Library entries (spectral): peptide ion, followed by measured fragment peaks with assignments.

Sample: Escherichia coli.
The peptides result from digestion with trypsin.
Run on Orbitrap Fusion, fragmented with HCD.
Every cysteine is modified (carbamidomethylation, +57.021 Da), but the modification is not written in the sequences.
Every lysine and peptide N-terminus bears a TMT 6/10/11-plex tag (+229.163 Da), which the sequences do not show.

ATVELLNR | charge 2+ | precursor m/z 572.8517
157.07 : 2
158.09 : 4 y1-NH3
175.12 : 21 y1
176.17 : 2
188.17 : 3
230.18 : 16
238.08 : 2
255.11 : 4
272.14 : 10 y2-NH3
273.22 : 7 a1
288.20 : 3
289.16 : 3 y2
301.21 : 10 b1
315.69 : 2
368.19 : 3
385.22 : 3 y3-NH3
402.26 : 8 b2
473.33 : 3 a3
501.33 : 10 b3
515.33 : 15 y4
550.84 : 6
555.83 : 2
563.85 : 8 precursor-H2O^2
564.34 : 15 precursor-NH3^2
585.32 : 2
602.38 : 4 a4
630.37 : 44 b4
644.37 : 4 y5
715.46 : 3 a5
743.46 : 36 b5
844.49 : 13 y7
856.54 : 12 b6
915.53 : 10
942.54 : 3
968.55 : 3
969.54 : 10
970.58 : 5 b7
986.56 : 100
988.59 : 3
1014.56 : 2
How sure: very strong